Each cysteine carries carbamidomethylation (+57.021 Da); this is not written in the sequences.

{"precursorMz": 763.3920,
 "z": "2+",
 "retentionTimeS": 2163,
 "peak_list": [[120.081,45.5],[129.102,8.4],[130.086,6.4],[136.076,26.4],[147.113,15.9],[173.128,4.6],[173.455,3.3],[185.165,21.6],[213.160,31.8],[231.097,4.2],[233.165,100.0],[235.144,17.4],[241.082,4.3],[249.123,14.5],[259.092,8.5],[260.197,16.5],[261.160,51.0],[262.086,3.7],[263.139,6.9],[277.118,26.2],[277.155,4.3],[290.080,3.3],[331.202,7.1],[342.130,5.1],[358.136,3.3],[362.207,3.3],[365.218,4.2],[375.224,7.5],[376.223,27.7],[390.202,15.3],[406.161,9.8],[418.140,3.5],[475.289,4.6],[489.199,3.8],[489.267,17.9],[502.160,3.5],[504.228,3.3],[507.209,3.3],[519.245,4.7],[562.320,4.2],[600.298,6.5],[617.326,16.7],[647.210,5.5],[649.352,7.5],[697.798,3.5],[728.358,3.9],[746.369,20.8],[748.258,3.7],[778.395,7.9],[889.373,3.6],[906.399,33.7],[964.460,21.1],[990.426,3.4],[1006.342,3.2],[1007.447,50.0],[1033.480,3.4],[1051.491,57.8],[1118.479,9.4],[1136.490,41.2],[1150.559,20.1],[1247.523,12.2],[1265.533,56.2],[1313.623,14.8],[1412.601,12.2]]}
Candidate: VLYVSGEESSSQIK (99%)
Theoretical neutral mass: 1524.7672 Da
Error: +1.5 ppm
Matched intensity: 30%
Backbone bonds with an ion: 10 of 13
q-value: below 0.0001
Peak annotations:
129.102,y_1-H2O
130.086,y_1-NH3
136.076,imm. Y
147.113,y_1
185.165,a_2
213.160,b_2
260.197,y_2
376.223,b_3
475.289,b_4
562.320,b_5
649.352,y_6
778.395,y_7
964.460,b_9
1033.480,b_10-H2O
1051.491,b_10
1150.559,y_11
1313.623,y_12
Looks chimeric with: IFEETCEQNDLK, 2+, precursor 763.35. Ions: b_2 261.160, y_3 375.224, b_3 390.202, y_4 489.267, b_4 519.245, y_5 617.326, y_6 746.369, y_7 906.399, y_8 1007.447, y_9 1136.490, y_10 1265.533, y_11 1412.601

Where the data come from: The study's record names Sulfurospirillum multivorans and Sulfurospirillum cavolei NBRC 109482. Sample conditions: material: cells; extract: crude extract, short SDS gel cleanup. Digestion protease: trypsin. Instrument: Orbitrap Fusion, HCD.